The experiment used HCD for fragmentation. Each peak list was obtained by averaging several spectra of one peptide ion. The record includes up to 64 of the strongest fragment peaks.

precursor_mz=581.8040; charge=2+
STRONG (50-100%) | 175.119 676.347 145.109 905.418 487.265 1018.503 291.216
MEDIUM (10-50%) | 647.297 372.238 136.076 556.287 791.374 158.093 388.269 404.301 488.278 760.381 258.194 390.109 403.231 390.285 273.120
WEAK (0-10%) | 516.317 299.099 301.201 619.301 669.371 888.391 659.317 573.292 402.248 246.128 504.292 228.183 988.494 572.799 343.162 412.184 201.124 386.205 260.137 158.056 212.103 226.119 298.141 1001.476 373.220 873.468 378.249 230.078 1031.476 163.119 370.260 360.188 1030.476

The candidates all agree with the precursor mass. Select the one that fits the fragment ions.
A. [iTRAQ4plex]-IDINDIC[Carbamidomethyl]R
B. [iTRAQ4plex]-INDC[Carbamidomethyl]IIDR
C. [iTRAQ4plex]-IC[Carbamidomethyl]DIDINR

Chosen: B ([iTRAQ4plex]-INDC[Carbamidomethyl]IIDR).

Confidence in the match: 0.99
What each peak is:
175.119 y1
676.347 y5
145.109 tag ion
905.418 y7
487.265 b3
647.297 b4
372.238 b2
791.374 y6
158.093 y1-17
760.381 b5
258.194 b1
390.109 internal NDC[Carbamidomethyl]
403.231 y3
273.120 y2-17
516.317 y4
619.301 a4
888.391 y7-17
659.317 y5-17
573.292 precursor-17^2
988.494 b7
572.799 precursor-18^2
386.205 y3-17
873.468 b6
230.078 internal ND